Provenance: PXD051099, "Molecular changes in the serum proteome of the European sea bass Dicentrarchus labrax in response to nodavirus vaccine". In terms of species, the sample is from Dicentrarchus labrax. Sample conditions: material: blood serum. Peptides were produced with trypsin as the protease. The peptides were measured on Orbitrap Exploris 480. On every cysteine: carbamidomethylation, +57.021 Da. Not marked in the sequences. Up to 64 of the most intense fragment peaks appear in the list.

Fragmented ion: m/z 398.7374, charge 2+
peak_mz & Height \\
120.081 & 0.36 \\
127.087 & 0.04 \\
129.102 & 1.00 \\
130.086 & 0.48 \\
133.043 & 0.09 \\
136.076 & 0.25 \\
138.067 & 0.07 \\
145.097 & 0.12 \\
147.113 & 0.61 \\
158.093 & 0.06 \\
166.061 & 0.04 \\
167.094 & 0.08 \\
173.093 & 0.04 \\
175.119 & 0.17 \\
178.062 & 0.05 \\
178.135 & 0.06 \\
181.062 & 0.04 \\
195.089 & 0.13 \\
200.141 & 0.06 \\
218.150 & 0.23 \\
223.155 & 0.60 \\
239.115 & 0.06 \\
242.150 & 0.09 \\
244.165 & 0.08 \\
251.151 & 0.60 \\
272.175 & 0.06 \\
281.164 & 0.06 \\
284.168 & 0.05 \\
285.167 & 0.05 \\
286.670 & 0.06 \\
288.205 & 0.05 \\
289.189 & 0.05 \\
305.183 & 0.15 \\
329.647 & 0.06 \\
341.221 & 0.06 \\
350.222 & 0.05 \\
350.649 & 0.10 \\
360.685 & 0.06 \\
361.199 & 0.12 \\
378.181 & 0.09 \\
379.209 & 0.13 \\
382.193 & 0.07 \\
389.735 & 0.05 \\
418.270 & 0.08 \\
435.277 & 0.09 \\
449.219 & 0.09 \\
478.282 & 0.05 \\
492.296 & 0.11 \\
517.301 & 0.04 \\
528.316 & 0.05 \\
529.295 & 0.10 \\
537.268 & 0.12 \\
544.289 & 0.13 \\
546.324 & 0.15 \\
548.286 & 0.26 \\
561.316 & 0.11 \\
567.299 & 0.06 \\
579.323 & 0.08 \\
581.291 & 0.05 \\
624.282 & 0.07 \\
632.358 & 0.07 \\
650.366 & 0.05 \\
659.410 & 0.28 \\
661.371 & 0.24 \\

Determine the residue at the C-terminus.
It is lysine (K).

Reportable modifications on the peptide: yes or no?
Nope.

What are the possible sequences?
  HLQLSAK: 0.99

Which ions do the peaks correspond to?
129.102 (y_1-H2O) | 130.086 (y_1-NH3) | 147.113 (y_1) | 200.141 (y_2-H2O) | 218.150 (y_2) | 223.155 (a_2) | 242.150 (internal-LQ) | 251.151 (b_2) | 281.164 (b_5-H2O++) | 305.183 (y_3) | 361.199 (b_3-H2O) | 379.209 (b_3) | 389.735 (precursor-H2O++) | 418.270 (y_4) | 492.296 (b_4) | 528.316 (y_5-H2O) | 529.295 (y_5-NH3) | 546.324 (y_5) | 561.316 (b_5-H2O) | 579.323 (b_5) | 632.358 (b_6-H2O) | 650.366 (b_6) | 659.410 (y_6)